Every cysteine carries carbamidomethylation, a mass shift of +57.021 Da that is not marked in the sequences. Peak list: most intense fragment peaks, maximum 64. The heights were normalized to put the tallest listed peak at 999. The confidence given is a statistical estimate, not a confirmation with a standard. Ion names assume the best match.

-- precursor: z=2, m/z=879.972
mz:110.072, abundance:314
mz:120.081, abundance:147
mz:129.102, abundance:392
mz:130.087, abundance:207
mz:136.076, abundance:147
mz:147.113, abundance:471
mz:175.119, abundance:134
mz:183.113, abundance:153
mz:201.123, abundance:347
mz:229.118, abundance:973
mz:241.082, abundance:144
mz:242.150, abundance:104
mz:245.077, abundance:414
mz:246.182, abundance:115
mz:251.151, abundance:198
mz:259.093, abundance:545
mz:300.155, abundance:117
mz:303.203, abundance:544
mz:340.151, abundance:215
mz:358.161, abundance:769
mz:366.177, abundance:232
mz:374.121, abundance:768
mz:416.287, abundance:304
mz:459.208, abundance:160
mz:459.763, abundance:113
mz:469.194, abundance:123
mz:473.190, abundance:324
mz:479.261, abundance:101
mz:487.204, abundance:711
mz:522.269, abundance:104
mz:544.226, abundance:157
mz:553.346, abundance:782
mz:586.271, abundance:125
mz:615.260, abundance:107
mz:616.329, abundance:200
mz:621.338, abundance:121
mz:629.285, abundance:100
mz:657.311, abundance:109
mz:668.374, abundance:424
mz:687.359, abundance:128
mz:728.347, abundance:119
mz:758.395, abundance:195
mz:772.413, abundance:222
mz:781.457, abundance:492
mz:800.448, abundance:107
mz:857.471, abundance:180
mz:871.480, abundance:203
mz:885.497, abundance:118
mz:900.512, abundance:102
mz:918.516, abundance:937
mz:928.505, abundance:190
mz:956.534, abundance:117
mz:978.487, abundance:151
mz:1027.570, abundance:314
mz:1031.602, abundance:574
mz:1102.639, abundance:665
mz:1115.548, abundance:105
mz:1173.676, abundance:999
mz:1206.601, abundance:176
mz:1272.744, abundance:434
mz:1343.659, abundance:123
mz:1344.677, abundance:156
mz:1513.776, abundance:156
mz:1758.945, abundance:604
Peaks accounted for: 147.11 [y1 +K], 246.18 [y2 +V], 303.20 [y3 +G], 416.29 [y4 +L], 553.35 [y5 +H], 668.37 [y6 +D], 781.46 [y7 +L], 918.52 [y8 +H], 459.76 [y8 2+], 1031.60 [y9 +L], 1102.64 [y10 +A], 1173.68 [y11 +A], 1272.74 [y12 +V], 229.12 [b2 +LD], 358.16 [b3 +E], 487.20 [b4 +E], 586.27 [b5 +V], 657.31 [b6 +A], 728.35 [b7 +A], 978.49 [b9 +LH], 1206.60 [b11 +LD], 1343.66 [b12 +H], 1513.78 [b14 +LG], 129.10 [y1-H2O], 130.09 [y1-NH3], 900.51 [y8-H2O], 340.15 [b3-H2O], 469.19 [b4-H2O], 201.12 [a2], 459.21 [a4], 1758.95 [precursor], 241.08 [EE-H2O internal], 242.15 [VAA internal], 245.08 [DE internal], 251.15 [LH internal], 259.09 [EE internal], 300.16 [EVA internal], 366.18 [HLD internal], 374.12 [DEE internal], 473.19 [DEEV internal], 479.26 [LHLD internal], 110.07 [imm. H]
Interpretation: LDEEVAALHLDHLGVK
Assignment confidence: 99%
Calculated mass: 1757.9312 Da
Intensity explained: 82%
Bond coverage: 14 of 15
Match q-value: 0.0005
Residues the ladder does not order: L1-D2

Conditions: The study's record names Spodoptera frugiperda and Trichoplusia ni. Recorded for this sample: strain: Sf21; material: cells; extract: tryptic peptides, high pH reversed-phase prefractionated; method: MaxQuant Andromeda peak list, HCD FTMS. The digest was prepared with trypsin. These are deconvoluted peaks, so an ion of higher charge, the precursor included, can appear at its 1+ m/z.